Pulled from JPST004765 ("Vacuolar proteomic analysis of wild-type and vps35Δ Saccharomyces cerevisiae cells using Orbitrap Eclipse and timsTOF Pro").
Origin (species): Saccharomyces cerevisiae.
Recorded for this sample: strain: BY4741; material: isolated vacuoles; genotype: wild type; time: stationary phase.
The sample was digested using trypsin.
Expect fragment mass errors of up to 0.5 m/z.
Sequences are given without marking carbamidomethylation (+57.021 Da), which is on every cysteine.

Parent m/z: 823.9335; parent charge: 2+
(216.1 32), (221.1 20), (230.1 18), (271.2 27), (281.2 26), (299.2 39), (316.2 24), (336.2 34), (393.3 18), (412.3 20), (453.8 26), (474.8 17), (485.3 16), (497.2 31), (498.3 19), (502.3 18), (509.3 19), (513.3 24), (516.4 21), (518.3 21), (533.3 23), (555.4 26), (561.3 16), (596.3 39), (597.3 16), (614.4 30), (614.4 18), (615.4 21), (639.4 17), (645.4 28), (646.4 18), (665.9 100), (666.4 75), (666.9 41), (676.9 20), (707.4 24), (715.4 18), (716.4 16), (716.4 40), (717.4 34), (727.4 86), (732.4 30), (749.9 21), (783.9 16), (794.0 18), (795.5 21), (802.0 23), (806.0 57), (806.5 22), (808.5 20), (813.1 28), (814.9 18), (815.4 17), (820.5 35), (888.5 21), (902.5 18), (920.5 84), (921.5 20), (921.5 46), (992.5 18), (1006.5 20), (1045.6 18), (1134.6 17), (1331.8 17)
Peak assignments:
b2	216.1
y2-NH3	271.2
b3-H2O	299.2
a5	485.3
b5	513.3
y4	516.4
b6-H2O	596.3
b6	614.4
y5	645.4
y12^2	665.9
y6-NH3	715.4
y13^2	716.4
b7	727.4
y6	732.4
precursor-H2O^2	814.9
y8-H2O	902.5
y8	920.5
y8 M+1	921.5
y10	1134.6
Top hit: NTTPVTITSSELDLR
Conf.: secure, 99%
Modifications: none | Elemental formula: C69H119N19O27 | Monoisotopic mass: 1645.8523 Da | Explained intensity: 38% | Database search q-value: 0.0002 | Source protein: Protein YIM1 (YIM1, P28625) | Residues: 16-30 | Order not fixed by the main ion series: N1-T2, P4-V5, T8-S9, L12-R15